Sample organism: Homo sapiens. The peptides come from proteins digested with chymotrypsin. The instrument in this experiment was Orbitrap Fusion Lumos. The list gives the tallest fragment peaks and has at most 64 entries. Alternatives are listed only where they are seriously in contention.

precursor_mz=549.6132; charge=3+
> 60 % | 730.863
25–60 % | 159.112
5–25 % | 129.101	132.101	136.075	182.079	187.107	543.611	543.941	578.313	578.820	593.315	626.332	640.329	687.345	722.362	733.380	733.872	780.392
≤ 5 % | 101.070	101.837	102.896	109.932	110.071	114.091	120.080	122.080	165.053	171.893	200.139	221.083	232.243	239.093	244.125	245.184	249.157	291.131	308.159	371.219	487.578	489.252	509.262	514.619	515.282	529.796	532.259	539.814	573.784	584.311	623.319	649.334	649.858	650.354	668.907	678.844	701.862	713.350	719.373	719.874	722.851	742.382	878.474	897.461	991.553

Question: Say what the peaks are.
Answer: 101.07 [immonium Q]; 110.07 [immonium H]; 136.08 [immonium Y]; 159.11 [a2]; 182.08 [y1]; 187.11 [b2]; 487.58 [y12 3+]; 509.26 [y8 2+]; 543.61 [prec-H2O 3+]; 543.94 [prec-NH3 3+]; 573.78 [y9 2+]; 623.32 [y10 2+]; 687.35 [y11 2+]; 730.86 [y12 2+]; 733.38 [b13 2+]; 780.39 [y13 2+]

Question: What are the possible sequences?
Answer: SVSQVERSLREGHY
Match confidence: 99%